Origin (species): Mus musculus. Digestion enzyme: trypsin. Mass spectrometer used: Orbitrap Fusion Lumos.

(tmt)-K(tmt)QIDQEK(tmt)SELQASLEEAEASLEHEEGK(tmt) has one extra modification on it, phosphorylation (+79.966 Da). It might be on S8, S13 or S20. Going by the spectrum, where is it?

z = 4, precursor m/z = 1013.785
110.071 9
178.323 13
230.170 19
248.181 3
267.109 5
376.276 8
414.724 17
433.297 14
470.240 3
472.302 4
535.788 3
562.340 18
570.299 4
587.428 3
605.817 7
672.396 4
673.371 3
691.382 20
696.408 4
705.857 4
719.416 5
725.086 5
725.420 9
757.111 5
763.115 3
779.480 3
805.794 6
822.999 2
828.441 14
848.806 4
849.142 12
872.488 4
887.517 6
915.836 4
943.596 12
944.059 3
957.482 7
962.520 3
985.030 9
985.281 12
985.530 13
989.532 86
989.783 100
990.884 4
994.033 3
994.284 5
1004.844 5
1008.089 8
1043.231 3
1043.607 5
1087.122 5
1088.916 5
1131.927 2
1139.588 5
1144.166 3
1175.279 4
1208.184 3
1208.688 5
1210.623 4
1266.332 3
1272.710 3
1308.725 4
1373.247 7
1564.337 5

The modification must be on S20, not on S13, to fit b13+++ at 725.086, b15+++ at 805.794 and b13++ at 1087.122. ion(s): b15+++ at 805.794, b9++ at 887.517 and b11++ at 1008.089 | fits: S20 | does not fit: S8. Localized to S20: (tmt)-K(tmt)QIDQEK(tmt)SELQASLEEAEAS(ph)LEHEEGK(tmt).

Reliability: good
Assignments: {"imm(H)": 110.07, "tag ion": 230.17, "y1": 376.28, "y5++": 414.72, "y2": 433.30, "y6-H2O++": 470.24, "b4++": 472.30, "y7++": 535.79, "y3": 562.34, "y8-H3PO4++": 570.30, "b1": 587.43, "y9-H3PO4++": 605.82, "b11+++": 672.40, "y4-H2O": 673.37, "y4": 691.38, "y11-H3PO4++": 705.86, "b13+++": 725.09, "b13+++ isotope": 725.42, "b7++": 779.48, "b15+++": 805.79, "b8++": 823.00, "y5": 828.44, "b16+++": 848.81, "b16+++ isotope": 849.14, "b17+++": 872.49, "b9++": 887.52, "b4": 943.60, "b10++": 944.06, "y6": 957.48, "b11++": 1008.09, "b12++": 1043.61, "b13++": 1087.12, "y8-H3PO4": 1139.59, "b15++": 1208.18, "b15++ isotope": 1208.69, "y9-H3PO4": 1210.62, "b16++": 1272.71}